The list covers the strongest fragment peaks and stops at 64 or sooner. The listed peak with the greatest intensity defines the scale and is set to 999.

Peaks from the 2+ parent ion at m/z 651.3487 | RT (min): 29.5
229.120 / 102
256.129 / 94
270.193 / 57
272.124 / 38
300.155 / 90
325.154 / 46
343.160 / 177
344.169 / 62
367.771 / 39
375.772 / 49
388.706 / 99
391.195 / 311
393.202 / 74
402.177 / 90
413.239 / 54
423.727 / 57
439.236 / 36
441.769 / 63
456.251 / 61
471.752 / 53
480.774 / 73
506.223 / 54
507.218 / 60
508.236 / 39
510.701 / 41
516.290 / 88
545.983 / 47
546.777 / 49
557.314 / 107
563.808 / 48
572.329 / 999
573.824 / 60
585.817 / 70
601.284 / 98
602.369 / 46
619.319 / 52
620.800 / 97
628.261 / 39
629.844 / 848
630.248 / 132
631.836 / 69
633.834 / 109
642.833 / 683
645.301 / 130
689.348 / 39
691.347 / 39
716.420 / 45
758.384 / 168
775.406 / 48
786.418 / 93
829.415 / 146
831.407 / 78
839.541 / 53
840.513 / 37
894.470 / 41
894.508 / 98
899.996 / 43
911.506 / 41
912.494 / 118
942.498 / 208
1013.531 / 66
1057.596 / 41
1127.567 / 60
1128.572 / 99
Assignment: [Carbamyl]-DLALAIRDSER 80%; anything else 20%
Annotated peaks:
y3 391.195
y4 506.223
y6 775.406
y7^2+ 423.727
y10^2+ 572.329
b2 272.124
b3 343.160
b4 456.251
b8 911.506
b10 1127.567
y5-NH3 645.301
y6-NH3 758.384
y7-NH3 829.415
y8-NH3 942.498
y8-NH3^2+ 471.752
y9-NH3 1013.531
y10-NH3^2+ 563.808
b3-H2O 325.154
b8-NH3 894.470
parent-NH3^2+ 642.833
internal IR 270.193

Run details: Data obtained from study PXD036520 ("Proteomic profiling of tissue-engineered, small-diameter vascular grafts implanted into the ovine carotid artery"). The sample material stems from Ovis aries. The peptides result from digestion with trypsin. Instrument = timsTOF Pro.